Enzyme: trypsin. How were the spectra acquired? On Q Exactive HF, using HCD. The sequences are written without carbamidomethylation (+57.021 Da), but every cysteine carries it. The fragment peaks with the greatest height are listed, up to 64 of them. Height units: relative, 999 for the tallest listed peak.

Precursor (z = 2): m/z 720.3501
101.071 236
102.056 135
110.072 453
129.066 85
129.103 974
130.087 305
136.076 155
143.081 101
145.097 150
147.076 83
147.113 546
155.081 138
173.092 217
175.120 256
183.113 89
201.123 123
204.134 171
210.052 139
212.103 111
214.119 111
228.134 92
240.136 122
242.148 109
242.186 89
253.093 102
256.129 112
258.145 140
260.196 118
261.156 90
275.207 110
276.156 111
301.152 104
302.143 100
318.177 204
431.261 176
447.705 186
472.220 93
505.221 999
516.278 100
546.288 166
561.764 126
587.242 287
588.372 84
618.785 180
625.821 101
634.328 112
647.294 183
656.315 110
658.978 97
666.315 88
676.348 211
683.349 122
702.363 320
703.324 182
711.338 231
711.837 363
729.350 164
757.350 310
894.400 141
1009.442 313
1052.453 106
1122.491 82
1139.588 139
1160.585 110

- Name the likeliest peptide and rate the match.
  RDAEDAVHDLNGK (secure)

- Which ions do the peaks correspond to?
  147.11 y1 +K
204.13 y2 +G
318.18 y3 +N
431.26 y4 +L
546.29 y5 +D
683.35 y6 +H
472.22 b4
587.24 b5 +D
757.35 b7 +AV
894.40 b8 +H
447.71 b8(2+)
1009.44 b9 +D
505.22 b9(2+)
561.76 b10(2+) +L
618.79 b11(2+) +N
647.29 b12(2+) +G
129.10 y1-18
130.09 y1-17
301.15 y3-17
666.32 y6-17
729.35 a7
711.34 parent-18(2+)
711.84 parent-17(2+)
228.13 int LN
253.09 int HD
102.06 immonium E
110.07 immonium H